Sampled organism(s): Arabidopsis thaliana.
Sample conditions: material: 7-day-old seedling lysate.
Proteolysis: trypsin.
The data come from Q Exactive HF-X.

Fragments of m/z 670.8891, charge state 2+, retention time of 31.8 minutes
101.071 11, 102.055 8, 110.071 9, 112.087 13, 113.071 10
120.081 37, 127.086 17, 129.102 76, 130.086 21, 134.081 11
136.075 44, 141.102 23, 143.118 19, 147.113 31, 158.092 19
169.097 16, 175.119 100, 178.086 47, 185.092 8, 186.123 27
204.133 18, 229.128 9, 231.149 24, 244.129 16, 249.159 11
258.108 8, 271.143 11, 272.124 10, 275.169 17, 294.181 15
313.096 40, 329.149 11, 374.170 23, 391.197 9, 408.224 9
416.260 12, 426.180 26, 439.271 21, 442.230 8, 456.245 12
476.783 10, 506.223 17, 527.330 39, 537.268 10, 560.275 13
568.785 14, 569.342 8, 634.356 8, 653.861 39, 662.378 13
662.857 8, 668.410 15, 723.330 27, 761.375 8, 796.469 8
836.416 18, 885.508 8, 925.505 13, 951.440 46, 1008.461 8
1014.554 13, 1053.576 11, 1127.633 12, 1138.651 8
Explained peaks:
- 175.12: y1
- 416.26: y3
- 885.51: y7
- 1014.55: y8
- 1127.63: y9
- 569.34: b4
- 668.41: b5
- 796.47: b6
- 925.51: b7
- 1053.58: b8
- 158.09: y1-NH3
- 662.38: precursor-NH3²⁺
- 101.07: immonium Q
- 102.06: immonium E
- 112.09: immonium R-NH3
Rank 1: (cam)-RLELVQEQIR [favoured]
Precursor neutral mass: 1339.764 Da